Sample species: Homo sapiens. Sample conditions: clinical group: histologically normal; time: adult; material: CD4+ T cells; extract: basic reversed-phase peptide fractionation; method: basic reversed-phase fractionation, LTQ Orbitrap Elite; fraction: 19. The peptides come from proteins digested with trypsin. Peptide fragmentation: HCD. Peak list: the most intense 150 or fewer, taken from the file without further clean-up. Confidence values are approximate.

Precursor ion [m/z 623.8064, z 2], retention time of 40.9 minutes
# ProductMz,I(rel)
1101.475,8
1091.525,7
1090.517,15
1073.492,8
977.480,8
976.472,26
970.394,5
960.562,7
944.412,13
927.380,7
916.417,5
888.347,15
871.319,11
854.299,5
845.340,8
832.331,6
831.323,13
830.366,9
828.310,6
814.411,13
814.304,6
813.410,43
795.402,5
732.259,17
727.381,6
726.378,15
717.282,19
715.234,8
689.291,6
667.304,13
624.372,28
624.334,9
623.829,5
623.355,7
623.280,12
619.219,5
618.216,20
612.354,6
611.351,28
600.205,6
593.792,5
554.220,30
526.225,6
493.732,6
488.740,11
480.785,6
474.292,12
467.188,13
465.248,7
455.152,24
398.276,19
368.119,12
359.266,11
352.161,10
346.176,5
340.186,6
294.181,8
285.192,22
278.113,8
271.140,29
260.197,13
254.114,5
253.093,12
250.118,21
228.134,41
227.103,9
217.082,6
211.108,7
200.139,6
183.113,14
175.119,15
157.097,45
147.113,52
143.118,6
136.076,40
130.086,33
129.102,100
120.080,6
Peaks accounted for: [(147.113, "y1"), (260.197, "y2"), (359.266, "y3"), (474.292, "y4"), (611.351, "y5"), (726.378, "y6"), (813.410, "y7"), (976.472, "y8"), (488.740, "y8(2+)"), (1090.517, "y9"), (157.097, "b1"), (271.140, "b2"), (888.347, "b7"), (130.086, "y1-17"), (795.402, "y7-18"), (1073.492, "y9-17"), (254.114, "b2-17"), (871.319, "b7-17"), (970.394, "b8-17"), (129.102, "a1"), (250.118, "internal NY-28"), (253.093, "internal DH"), (278.113, "internal NY"), (352.161, "internal HDV"), (368.119, "internal DHD"), (455.152, "internal SDHD"), (465.248, "internal HDVI"), (467.188, "internal DHDV"), (136.076, "immonium Y"), (612.354, "y5 iso1"), (727.381, "y6 iso1"), (814.411, "y7 iso1"), (977.480, "y8 iso1"), (1091.525, "y9 iso1")]
Likeliest peptide: [Carbamyl]-LNYSDHDVIK (confidence 0.99)
PTMs: carbamylation on the N-terminus | Monoisotopic mass: 1245.5990 Da | Intensity explained: 59% | Bonds covered: 9 of 9 | Protein's organism: Homo sapiens